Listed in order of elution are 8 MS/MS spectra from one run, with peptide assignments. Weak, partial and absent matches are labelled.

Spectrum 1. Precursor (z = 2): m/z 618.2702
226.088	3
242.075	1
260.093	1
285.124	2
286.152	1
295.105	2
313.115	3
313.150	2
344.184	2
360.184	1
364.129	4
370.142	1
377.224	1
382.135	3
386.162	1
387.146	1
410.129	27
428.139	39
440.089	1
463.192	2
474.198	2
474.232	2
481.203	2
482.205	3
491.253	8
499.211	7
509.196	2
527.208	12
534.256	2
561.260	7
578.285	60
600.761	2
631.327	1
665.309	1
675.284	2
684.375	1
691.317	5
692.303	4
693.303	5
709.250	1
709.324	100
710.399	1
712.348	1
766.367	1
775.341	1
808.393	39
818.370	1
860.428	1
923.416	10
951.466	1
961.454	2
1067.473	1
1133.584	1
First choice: [Gln->pyro-Glu]-QGGSDVMSNTTR
Certainty: almost certain
Modified residues: cyclisation to pyroglutamate on the N-terminus
Formula: C47H78N16O21S
Precursor error: +0.8 ppm
Share of listed intensity explained: 84%
Assignments: 295.105 b4-H2O; 313.115 b4; 360.184 y3-NH3; 410.129 b5-H2O; 428.139 b5; 474.232 y4-NH3; 491.253 y4; 499.211 a6; 509.196 b6-H2O; 527.208 b6; 561.260 y5-NH3; 578.285 y5; 691.317 y6-H2O; 692.303 y6-NH3; 709.324 y6; 808.393 y7; 923.416 y8; 1067.473 y10

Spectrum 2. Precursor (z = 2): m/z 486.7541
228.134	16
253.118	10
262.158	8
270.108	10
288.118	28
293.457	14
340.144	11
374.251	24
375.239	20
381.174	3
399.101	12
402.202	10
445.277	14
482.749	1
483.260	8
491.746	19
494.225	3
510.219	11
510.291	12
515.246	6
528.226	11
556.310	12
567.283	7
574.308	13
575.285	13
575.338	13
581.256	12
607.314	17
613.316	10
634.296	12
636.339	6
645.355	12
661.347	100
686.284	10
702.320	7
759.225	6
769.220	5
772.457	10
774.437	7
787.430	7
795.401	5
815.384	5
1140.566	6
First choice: [Gln->pyro-Glu]-QSISEAINK
Certainty: almost certain
Modified residues: cyclisation to pyroglutamate on the N-terminus
Formula: C41H69N11O16
Precursor error: +1.3 ppm
Share of listed intensity explained: 41%
Assignments: 270.108 internal SEA-H2O; 288.118 internal SEA; 381.174 b4-H2O; 445.277 y4; 510.219 b5-H2O; 528.226 b5; 556.310 y5-H2O; 574.308 y5; 581.256 b6-H2O; 661.347 y6; 774.437 y7

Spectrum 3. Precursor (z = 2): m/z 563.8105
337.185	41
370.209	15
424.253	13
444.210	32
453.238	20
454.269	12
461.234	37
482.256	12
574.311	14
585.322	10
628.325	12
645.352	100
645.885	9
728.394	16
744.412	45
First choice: [Gln->pyro-Glu]-QGTLVAINAEK
Certainty: highly likely
Modified residues: cyclisation to pyroglutamate on the N-terminus
Formula: C49H83N13O17
Precursor error: +3.1 ppm
Share of listed intensity explained: 65%
Assignments: 444.210 y4-NH3; 461.234 y4; 482.256 b5; 574.311 y5; 628.325 y6-NH3; 645.352 y6; 744.412 y7

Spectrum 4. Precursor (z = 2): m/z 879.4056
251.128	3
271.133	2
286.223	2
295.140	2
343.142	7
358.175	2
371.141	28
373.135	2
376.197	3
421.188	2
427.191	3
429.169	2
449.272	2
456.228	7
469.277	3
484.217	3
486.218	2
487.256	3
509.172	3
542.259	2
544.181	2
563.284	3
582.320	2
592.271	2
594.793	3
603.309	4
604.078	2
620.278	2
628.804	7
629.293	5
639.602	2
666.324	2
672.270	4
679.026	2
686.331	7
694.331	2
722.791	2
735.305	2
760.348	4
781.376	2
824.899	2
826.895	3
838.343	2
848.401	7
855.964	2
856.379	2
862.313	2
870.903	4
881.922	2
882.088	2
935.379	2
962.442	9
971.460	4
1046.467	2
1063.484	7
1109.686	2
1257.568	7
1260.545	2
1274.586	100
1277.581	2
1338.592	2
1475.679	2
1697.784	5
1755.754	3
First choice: [Gln->pyro-Glu]-QQMLPNTNGGMLNSNR
Certainty: highly likely
Modified residues: cyclisation to pyroglutamate on the N-terminus
Formula: C70H116N24O25S2
Precursor error: -1.0 ppm
Share of listed intensity explained: 62%
Assignments: 343.142 a3; 371.141 b3; 376.197 y3; 427.191 internal PNTN; 456.228 a4; 484.217 b4; 628.804 y12-H2O++; 629.293 y12-NH3++; 694.331 y13++; 848.401 y8; 870.903 prec-NH3++; 962.442 y9; 1046.467 y10-NH3; 1063.484 y10; 1257.568 y12-NH3; 1274.586 y12

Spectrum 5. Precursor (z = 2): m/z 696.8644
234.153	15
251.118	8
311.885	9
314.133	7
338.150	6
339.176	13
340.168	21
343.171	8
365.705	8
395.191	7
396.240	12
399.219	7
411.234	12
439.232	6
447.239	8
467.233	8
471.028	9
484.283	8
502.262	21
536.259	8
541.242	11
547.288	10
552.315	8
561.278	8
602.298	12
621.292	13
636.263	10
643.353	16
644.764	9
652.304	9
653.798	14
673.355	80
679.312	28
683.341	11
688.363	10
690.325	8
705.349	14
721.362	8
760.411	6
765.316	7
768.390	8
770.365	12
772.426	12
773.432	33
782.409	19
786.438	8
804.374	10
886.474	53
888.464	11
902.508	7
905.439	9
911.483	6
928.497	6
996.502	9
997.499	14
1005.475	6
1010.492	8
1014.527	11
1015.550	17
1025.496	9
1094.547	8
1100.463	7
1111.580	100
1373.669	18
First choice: [Gln->pyro-Glu]-QGIPQNVIDAAQR
Certainty: highly likely
Modified residues: cyclisation to pyroglutamate on the N-terminus
Formula: C59H97N19O20
Precursor error: -1.1 ppm
Share of listed intensity explained: 36%
Assignments: 399.219 internal VIDA; 547.288 y10-H2O++; 552.315 internal PQNVI; 621.292 b6; 673.355 y6; 772.426 y7; 886.474 y8; 996.502 y9-H2O; 997.499 y9-NH3; 1014.527 y9; 1094.547 y10-NH3; 1111.580 y10

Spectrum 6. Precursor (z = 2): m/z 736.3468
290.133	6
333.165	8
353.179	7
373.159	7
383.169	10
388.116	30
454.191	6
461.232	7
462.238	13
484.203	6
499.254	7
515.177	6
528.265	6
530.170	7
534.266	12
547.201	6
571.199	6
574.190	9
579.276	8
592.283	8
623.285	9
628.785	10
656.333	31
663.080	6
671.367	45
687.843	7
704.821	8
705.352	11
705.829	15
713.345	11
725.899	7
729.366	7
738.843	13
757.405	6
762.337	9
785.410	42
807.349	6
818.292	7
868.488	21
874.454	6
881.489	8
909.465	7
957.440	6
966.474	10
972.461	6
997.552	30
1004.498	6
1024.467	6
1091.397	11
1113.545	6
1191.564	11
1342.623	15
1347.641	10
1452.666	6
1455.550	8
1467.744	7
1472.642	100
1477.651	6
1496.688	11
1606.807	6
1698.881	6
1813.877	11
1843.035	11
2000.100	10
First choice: [Gln->pyro-Glu]-QEM[Oxidation]WINPLDAQK
Certainty: highly likely
Modified residues: cyclisation to pyroglutamate on the N-terminus and oxidation on M3
Formula: C65H98N16O21S
Precursor error: -1.5 ppm
Share of listed intensity explained: 19%
Assignments: 388.116 b3; 461.232 y4; 574.190 b4; 671.367 y6; 785.410 y7; 1342.623 y11-H2O

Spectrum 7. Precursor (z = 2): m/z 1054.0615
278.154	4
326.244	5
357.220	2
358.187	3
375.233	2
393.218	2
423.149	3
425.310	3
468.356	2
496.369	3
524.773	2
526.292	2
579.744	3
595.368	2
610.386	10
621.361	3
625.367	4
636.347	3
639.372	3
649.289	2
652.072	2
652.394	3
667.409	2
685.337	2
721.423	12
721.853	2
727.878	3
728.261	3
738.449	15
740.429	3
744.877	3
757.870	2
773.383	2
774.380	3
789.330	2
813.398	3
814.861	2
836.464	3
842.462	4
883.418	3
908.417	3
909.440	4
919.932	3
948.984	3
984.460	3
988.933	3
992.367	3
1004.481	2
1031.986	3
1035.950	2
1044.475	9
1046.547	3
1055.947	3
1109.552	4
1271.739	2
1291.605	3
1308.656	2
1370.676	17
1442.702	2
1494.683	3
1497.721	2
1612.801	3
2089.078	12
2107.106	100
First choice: IVIVANGAPYGSESLFNSLR
Certainty: highly likely
Modified residues: none
Formula: C95H151N25O29
Precursor error: -1.2 ppm
Share of listed intensity explained: 50%
Assignments: 326.244 b3; 357.220 y3-H2O; 375.233 y3; 425.310 b4; 610.386 b6; 636.347 y5; 667.409 b7; 685.337 y12++; 721.423 b8-NH3; 738.449 b8; 836.464 y7; 1109.552 y10; 1497.721 y14; 2107.106 prec

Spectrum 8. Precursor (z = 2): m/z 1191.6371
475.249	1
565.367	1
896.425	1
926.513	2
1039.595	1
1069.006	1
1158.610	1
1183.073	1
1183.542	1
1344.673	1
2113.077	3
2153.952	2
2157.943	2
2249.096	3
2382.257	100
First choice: LGVPVVC[Carbamidomethyl]TVIGEGGSGGALAIGVGDK
Certainty: about even
Assignments: 475.249 y5; 565.367 b6; 1158.610 y14; 1344.673 y16; 2113.077 y23; 2382.257 prec

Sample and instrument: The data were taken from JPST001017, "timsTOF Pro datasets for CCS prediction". Material from Escherichia coli was analysed. Tryptic digest of Escherichia coli proteins was fractionated by strong cation exchange (SCX) StageTips and measured on a trapped ion mobility instrument. The data serve to test a model that predicts peptide collision cross section (CCS) values. Experimental condition: run type: fraction series; extract: tryptic digest, SCX StageTip fractionation; fraction: SCX fraction 2. Protease used: trypsin. What were the spectra measured on? timsTOF Pro.